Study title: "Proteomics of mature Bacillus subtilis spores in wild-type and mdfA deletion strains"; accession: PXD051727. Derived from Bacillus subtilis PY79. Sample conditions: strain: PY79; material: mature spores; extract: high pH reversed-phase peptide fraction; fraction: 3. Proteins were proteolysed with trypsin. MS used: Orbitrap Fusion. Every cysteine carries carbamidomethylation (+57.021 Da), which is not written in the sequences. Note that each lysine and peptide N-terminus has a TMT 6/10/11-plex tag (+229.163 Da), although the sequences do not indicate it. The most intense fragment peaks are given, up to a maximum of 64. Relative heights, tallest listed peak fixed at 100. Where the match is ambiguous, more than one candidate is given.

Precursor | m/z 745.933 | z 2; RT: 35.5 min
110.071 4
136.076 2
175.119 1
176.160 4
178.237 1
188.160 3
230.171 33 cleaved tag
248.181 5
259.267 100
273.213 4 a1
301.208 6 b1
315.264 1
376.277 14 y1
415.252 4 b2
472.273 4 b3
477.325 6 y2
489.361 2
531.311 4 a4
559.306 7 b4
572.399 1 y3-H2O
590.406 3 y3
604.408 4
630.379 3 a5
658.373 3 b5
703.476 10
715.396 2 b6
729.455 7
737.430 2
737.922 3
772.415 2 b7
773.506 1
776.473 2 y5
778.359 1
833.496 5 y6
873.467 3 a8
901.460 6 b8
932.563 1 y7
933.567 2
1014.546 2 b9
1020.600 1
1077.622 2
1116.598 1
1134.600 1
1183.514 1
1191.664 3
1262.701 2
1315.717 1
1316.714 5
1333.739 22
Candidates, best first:
1) ANGSVGGEITK [0.99]
Modified residues: only the fixed ones
Cleavages seen: 10 of 10